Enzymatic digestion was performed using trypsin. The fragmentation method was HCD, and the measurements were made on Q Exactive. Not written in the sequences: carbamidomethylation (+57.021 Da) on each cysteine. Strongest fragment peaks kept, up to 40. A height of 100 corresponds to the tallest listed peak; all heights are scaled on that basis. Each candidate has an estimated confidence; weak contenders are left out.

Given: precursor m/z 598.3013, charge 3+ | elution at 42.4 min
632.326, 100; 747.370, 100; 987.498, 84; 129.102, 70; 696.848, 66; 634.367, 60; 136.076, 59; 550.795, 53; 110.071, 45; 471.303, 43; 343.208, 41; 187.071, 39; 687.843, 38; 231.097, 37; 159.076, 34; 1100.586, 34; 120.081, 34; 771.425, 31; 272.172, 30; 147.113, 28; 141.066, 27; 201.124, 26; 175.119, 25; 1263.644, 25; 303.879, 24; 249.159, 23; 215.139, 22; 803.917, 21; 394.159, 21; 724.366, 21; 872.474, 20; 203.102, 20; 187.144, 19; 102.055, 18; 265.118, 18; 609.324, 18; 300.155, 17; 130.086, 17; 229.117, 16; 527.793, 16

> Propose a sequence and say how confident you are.
ADLTEYLS(fo)THYKAPR - 0.90

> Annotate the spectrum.
102.055 [imm. E], 110.071 [imm. H], 136.076 [imm. Y], 159.076 [a2+], 175.119 [y1+], 187.071 [b2+], 187.144 [int. LT-CO], 201.124 [int. DL-CO], 203.102 [int. TE-CO], 215.139 [int. LT], 229.117 [int. DL], 231.097 [int. TE], 272.172 [y2+], 300.155 [b3+], 343.208 [y3+], 394.159 [int. TEY], 471.303 [y4+], 550.795 [y9++], 632.326 [y10++], 634.367 [y5+], 687.843 [y11-H2O++], 696.848 [y11++], 747.370 [y12++], 771.425 [y6+], 803.917 [y13++], 872.474 [y7+], 987.498 [y8+], 1100.586 [y9+], 1263.644 [y10+]

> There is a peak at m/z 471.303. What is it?
m/z 471.303 is due to y4+, that is, the last 4 residues (KAPR), charge 1+.